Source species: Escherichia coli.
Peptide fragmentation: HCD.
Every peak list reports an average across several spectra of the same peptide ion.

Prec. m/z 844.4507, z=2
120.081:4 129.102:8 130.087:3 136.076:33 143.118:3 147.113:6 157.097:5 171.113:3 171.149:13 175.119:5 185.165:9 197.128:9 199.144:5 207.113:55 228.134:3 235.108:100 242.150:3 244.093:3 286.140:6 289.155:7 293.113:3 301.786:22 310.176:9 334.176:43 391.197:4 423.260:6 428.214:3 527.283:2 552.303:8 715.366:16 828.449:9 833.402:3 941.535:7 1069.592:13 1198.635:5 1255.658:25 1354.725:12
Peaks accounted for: [(147.113, "y1 +K"), (310.176, "y2 +Y"), (423.260, "y3 +L"), (552.303, "y4 +E"), (715.366, "y5 +Y"), (828.449, "y6 +I"), (941.535, "y7 +L"), (1069.592, "y9 +GA"), (1198.635, "y10 +E"), (1255.658, "y11 +G"), (1354.725, "y12 +V"), (235.108, "b2 +AY"), (334.176, "b3 +V"), (129.102, "y1-H2O"), (130.087, "y1-NH3"), (207.113, "a2"), (157.097, "int. VG"), (171.149, "int. VV-CO"), (199.144, "int. VV"), (242.150, "int. GAL"), (244.093, "int. GEG"), (286.140, "int. VGE"), (293.113, "int. YE"), (136.076, "immonium Y")]
Peptide call: AYVVGEGALIYELYK (prob. 0.99)
PTMs: none
Elemental formula: C81H122N16O23
Bonds covered: 12 of 14
Stretches of unproven order: A1-Y2, G7-A8